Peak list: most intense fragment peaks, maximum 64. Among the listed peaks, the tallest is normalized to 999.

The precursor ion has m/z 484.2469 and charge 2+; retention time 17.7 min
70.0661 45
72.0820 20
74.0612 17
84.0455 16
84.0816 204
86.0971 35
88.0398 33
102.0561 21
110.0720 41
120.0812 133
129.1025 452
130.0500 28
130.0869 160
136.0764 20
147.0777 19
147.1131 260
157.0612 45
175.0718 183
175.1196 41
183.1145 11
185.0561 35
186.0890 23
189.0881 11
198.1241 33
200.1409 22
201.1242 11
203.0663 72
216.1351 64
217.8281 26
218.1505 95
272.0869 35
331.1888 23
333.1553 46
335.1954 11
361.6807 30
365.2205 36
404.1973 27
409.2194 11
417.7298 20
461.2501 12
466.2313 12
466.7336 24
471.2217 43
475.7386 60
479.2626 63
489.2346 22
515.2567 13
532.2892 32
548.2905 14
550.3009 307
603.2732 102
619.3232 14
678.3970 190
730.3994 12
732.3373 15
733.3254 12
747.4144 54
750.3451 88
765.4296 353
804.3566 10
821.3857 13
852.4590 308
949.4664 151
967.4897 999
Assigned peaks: 84.0816 (K-NH3 immonium) | 88.0398 (a1) | 120.0812 (F immonium) | 129.1025 (y1-H2O) | 130.0869 (y1-NH3) | 147.1131 (y1) | 175.0718 (a2) | 185.0561 (b2-H2O) | 186.0890 (internal-AN) | 198.1241 (internal-SK-H2O) | 200.1409 (y2-H2O) | 201.1242 (y2-NH3) | 203.0663 (b2) | 216.1351 (internal-SK) | 218.1505 (y2) | 272.0869 (b3-H2O) | 331.1888 (y6-NH3^2) | 333.1553 (internal-ANF) | 365.2205 (y3) | 404.1973 (internal-ANFA) | 417.7298 (y8-H2O^2) | 461.2501 (y4-H2O) | 471.2217 (b5-H2O) | 475.7386 (precursor-NH3^2) | 479.2626 (y4) | 489.2346 (b5) | 550.3009 (y5) | 603.2732 (b6) | 678.3970 (y6) | 732.3373 (b7-H2O) | 733.3254 (b7-NH3) | 747.4144 (y7-H2O) | 750.3451 (b7) | 765.4296 (y7) | 804.3566 (b8-NH3) | 821.3857 (b8) | 852.4590 (y8) | 967.4897 (precursor)
Top candidate: DSSKANFAK (almost certain, 99%)
Mods: none | Monoisotopic mass: 966.4771 Da | Precursor mass error: +2.3 ppm | Explained intensity: 87% | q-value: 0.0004 | Protein's organism: Homo sapiens | Residues whose order the peaks leave open: none

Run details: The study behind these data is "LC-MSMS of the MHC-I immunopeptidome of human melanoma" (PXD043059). The sample derives from Homo sapiens. The sample: extract: MHC class I immunoprecipitated peptides. Which protease was used? None; the peptides were measured undigested. Instrument: orbitrap.